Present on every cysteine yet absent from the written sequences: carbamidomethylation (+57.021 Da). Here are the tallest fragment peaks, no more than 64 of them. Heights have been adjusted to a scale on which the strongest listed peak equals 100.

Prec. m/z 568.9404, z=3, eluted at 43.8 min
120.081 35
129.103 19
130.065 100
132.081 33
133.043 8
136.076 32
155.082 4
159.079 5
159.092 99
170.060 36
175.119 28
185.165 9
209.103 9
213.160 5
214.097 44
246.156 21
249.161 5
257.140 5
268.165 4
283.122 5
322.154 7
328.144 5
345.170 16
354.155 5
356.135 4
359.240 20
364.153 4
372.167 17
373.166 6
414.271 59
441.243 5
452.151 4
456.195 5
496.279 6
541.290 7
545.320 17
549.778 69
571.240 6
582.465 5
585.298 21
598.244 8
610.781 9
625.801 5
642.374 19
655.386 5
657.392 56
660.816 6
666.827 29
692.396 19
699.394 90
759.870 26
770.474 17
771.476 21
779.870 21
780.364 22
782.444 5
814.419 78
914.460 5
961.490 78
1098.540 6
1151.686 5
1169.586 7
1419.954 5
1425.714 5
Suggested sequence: WWYAHFDGPWIAR
Reliability: 99%
PTMs: none; Formula: C86H105N21O17; Matched intensity: 54%; Bond coverage: 12 of 12
Interpreted peaks: 159.092 is imm. W, 699.394 is y6, 961.490 is y8, 814.419 is y7, 549.778 is y9²⁺, 120.081 is imm. F, 136.076 is imm. Y, 666.827 is y11²⁺, 175.119 is y1, 759.870 is y12²⁺, 585.298 is y10²⁺, 246.156 is y2, 359.240 is y3, 642.374 is y5, 545.320 is y4, 372.167 is int. YAH, 345.170 is a2, 209.103 is int. AH, 1169.586 is y10, 373.166 is b2, 1098.540 is y9, 155.082 is int. GP

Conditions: Sample organism: Homo sapiens. The technique used to fragment the peptides was HCD.